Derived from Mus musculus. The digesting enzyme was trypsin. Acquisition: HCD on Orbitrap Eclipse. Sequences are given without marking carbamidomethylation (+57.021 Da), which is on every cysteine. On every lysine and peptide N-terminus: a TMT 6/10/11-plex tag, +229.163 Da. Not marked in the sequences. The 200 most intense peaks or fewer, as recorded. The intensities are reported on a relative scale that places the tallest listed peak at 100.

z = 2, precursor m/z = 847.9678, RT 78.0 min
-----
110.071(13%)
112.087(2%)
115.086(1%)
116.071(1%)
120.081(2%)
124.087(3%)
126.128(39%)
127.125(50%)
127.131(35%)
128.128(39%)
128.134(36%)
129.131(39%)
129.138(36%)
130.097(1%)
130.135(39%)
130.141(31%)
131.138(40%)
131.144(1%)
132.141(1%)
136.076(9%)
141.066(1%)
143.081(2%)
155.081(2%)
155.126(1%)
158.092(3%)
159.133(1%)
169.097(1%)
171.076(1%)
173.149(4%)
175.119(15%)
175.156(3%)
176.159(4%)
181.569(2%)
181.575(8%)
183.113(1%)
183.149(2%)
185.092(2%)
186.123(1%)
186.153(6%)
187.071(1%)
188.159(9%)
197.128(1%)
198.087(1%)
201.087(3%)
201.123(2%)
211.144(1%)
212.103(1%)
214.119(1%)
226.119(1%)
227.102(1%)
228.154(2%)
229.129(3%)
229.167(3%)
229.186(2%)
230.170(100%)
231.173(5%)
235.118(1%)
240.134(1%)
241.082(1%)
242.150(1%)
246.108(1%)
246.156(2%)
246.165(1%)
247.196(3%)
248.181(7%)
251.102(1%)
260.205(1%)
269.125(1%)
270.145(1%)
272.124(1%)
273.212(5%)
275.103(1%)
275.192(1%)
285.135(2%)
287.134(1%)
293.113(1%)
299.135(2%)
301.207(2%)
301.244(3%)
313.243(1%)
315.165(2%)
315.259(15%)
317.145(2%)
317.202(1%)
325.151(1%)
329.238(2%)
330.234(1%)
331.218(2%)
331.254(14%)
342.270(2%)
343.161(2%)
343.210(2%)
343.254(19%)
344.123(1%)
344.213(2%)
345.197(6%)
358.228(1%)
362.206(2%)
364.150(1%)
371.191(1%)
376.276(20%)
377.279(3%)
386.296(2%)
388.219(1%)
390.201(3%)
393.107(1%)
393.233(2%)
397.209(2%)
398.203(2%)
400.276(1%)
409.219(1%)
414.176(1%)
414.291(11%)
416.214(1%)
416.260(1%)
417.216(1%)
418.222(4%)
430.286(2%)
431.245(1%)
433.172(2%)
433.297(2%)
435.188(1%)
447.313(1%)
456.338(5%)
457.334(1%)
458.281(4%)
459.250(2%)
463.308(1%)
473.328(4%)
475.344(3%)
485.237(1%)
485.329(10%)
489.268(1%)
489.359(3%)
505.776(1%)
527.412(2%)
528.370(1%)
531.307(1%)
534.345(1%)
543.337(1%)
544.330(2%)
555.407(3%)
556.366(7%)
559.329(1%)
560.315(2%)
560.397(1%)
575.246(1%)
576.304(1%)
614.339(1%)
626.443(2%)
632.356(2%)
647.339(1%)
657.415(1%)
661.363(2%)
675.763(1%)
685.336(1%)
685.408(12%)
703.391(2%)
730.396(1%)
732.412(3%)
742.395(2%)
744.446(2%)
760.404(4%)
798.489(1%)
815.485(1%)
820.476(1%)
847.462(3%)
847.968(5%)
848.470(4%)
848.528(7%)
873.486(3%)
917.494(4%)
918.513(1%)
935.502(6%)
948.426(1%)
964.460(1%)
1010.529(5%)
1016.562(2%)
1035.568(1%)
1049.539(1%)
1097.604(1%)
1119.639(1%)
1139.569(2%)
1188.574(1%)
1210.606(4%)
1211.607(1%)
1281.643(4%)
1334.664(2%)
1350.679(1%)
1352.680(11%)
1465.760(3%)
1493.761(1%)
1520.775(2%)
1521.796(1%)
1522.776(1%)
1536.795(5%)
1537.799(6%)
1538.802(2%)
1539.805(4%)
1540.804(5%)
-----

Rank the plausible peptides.
#1 IAAAQ[+0.9840]YSVTGSAVAR [99%]

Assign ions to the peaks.
  112.087 immonium R-NH3
  126.128 reporter
  127.125 reporter
  127.131 reporter
  128.128 reporter
  128.134 reporter
  129.131 reporter
  129.138 reporter
  130.135 reporter
  130.141 reporter
  131.138 reporter
  131.144 reporter
  132.141 reporter iso1
  136.076 immonium Y
  158.092 y1-NH3
  175.119 y1
  214.119 int AAA
  229.129 y2-NH3
  230.170 cleaved tag
  231.173 cleaved tag iso1
  242.150 int AVA
  246.108 int TGS
  246.156 y2
  272.124 int AAQ[+0.9840]
  315.165 int GSAV
  315.259 a1
  317.145 int TGSA
  343.161 int AAAQ[+0.9840]
  343.254 b1
  364.150 int AQ[+0.9840]Y
  386.296 a2
  414.291 b2
  416.260 y4
  435.188 int AAQ[+0.9840]Y
  457.334 a3
  485.329 b3
  528.370 a4
  556.366 b4
  560.315 y6
  657.415 a5
  661.363 y7
  685.408 b5
  847.968 p++
  848.470 p++ iso1
  917.494 b7-H2O
  935.502 b7
  1010.529 y10
  1016.562 b8-H2O
  1139.569 y11
  1210.606 y12
  1211.607 y12 iso1
  1281.643 y13
  1334.664 y14-H2O
  1352.680 y14